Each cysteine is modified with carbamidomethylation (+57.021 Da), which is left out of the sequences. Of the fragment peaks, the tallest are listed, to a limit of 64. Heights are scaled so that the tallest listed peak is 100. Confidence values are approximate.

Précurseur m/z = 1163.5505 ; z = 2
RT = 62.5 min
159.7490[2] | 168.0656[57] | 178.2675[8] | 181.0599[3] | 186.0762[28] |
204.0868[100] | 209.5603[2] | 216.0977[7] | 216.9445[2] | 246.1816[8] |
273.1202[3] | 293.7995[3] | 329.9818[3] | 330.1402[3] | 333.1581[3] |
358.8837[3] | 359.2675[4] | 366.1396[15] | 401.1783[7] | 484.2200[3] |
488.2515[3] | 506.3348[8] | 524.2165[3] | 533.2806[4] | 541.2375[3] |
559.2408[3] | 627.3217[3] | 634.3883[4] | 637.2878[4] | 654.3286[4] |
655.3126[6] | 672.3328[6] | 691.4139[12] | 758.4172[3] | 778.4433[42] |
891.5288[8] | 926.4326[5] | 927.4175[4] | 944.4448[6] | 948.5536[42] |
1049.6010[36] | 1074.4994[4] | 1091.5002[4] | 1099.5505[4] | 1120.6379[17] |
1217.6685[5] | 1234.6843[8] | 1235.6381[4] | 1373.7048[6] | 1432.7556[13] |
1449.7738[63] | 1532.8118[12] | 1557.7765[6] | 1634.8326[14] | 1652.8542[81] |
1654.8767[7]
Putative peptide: SQNATGLSGQFIVK, glycosylated (about 876 Da of glycan, composition uncertain)
Estimated confidence: fairly high, 90%
Neutral mass: 2325.086 Da
Fragment annotation: HexNAc-2H2O oxonium (168.07), HexNAc-H2O oxonium (186.08), HexNAc oxonium (204.09), b2 (216.10), y2 (246.18), int SGQ (273.12), b3 (330.14), int GQF (333.16), y3 (359.27), HexHexNAc oxonium (366.14), b4 (401.18), b5-18 (484.22), y4 (506.33), b6-18 (541.24), y5 (634.39), b7-18 (654.33), b7-17 (655.31), b7 (672.33), y6 (691.41), y7 (778.44), y8 (891.53), b10-18 (926.43), b10-17 (927.42), b10 (944.44), y9 (948.55), y10 (1049.60), y11 (1120.64), y12 (1234.68), Y0 (1449.77), Y1 (1652.85)

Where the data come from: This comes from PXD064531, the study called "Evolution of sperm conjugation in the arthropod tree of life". Proteins were subjected to digestion with trypsin. Instrument of acquisition: Orbitrap Fusion Lumos.